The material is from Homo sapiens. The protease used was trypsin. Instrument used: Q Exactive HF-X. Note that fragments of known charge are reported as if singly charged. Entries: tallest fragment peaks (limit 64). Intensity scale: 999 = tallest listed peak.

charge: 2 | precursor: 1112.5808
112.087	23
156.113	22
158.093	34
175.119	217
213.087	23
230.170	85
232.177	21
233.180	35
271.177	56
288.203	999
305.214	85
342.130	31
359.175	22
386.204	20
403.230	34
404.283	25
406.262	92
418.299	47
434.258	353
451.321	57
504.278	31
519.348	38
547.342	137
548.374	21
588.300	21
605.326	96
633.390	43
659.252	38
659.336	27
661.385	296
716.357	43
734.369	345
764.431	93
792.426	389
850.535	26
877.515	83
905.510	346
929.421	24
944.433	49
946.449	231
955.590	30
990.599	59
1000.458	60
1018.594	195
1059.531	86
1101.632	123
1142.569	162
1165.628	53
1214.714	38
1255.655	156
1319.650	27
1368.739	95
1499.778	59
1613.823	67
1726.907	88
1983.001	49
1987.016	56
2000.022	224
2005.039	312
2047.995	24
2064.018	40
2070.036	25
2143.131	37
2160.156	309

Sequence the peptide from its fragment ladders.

Neutral precursor mass: 2223.147 Da, from m/z 1112.5808 at charge 2+.

The y series is read from the C-terminus and starts from water plus a proton (19.018):
y1 175.119: +156.101 = R
y2 288.203: +113.084 = L/I
y3 403.230: +115.027 = D
y4 504.278: +101.048 = T
y5 605.326: +101.048 = T
y6 734.369: +129.043 = E
y8 946.449: +212.080 = a gap, perhaps D + P
y9 1059.531: +113.082 = L/I
y11 1319.650: +260.119 = a gap, perhaps L/I + M(+15.99), or P + Y
Going from the last y ion to the whole peptide (MH+): 904.50 = residues not identified by this step

Stepping through the b ions from the N-terminus, beginning from a proton (1.007):
b1 434.258: +433.251 = E with the terminal +304.21
b2 547.342: +113.084 = L/I
b3 661.385: +114.043 = N
b4 792.426: +131.041 = M
b5 905.510: +113.084 = L/I
b6 1018.594: +113.084 = L/I
b7 1165.628: +147.034 = M(+15.99)

That gives [TMTpro]-ELNMLLM[Oxidation]L[212.080]ETTDLR; these steps do not settle the rest. Read L as L or I.

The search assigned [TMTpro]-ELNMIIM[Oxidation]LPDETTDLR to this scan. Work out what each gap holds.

212.080 = PD (calculated 212.080)
Peptide mass: 2223.145 Da (calculated).

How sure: confident, 99%
Matched peaks: {"288.203": "y2", "792.426": "b4", "434.258": "b1", "905.510": "b5", "734.369": "y6", "661.385": "b3", "946.449": "y8", "175.119": "y1", "1018.594": "b6", "1142.569": "y10-64", "1255.655": "y11-64", "547.342": "b2", "1101.632": "b7-64", "605.326": "y5", "1368.739": "y12-64", "764.431": "a4", "406.262": "a1", "1726.907": "y15-64", "1059.531": "y9", "305.214": "tag ion", "877.515": "a5", "1613.823": "y14-64", "1499.778": "y13-64", "990.599": "a6", "271.177": "y2-17", "1165.628": "b7", "716.357": "y6-18", "633.390": "a3", "659.252": "int PDETTD", "1214.714": "b8-64", "519.348": "a2", "403.230": "y3", "158.093": "y1-17", "504.278": "y4", "342.130": "int PDE", "1319.650": "y11", "929.421": "y8-17", "112.087": "R-17 immonium", "213.087": "int PD", "359.175": "int LNM", "588.300": "y5-17", "386.204": "y3-17"}